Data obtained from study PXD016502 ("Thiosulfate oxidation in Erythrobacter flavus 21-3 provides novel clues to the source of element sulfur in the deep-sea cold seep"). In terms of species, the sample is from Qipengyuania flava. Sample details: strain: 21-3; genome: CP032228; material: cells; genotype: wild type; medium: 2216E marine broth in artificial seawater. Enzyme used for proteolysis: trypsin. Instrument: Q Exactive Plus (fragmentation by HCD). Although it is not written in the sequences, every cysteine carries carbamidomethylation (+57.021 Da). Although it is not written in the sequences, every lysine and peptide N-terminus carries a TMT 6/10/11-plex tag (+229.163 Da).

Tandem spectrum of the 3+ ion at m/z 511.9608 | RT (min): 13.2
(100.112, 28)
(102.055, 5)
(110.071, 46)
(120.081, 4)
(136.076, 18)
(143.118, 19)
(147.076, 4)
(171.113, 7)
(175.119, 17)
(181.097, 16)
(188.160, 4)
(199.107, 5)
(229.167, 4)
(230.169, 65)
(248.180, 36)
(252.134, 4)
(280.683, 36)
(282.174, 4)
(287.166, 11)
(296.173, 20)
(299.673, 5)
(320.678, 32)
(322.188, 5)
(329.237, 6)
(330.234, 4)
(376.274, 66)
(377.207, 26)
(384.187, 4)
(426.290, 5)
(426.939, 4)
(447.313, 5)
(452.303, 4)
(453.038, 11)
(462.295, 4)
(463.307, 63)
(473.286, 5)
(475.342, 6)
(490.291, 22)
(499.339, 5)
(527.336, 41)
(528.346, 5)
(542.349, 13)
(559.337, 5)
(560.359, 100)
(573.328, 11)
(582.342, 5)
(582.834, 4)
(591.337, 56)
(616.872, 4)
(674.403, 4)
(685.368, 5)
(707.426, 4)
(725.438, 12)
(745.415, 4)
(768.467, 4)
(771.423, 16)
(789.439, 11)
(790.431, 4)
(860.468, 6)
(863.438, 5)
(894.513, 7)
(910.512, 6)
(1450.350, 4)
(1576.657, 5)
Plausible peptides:
1) M[+15.9949]LTPTANPSK (secure)
Mods: oxidation on M1 | Bond coverage: 8 of 9 | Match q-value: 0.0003 | Observed mass: 1532.861 Da
Peak identities: 376.274 y1+, 463.307 y2+, 560.359 y3+, 280.683 y3++, 674.403 y4+, 377.207 b1+, 490.291 b2+, 591.337 b3+, 789.439 b5+, 860.468 b6+, 542.349 y3-H2O+, 426.290 b2-CH4SO+, 527.336 b3-CH4SO+, 573.328 b3-H2O+, 725.438 b5-CH4SO+, 771.423 b5-H2O+, 910.512 b7-CH4SO+, 462.295 a2+, 171.113 int(TP-CO), 181.097 int(TP-H2O), 199.107 int(TP), 384.187 int(PTAN), 230.169 tag ion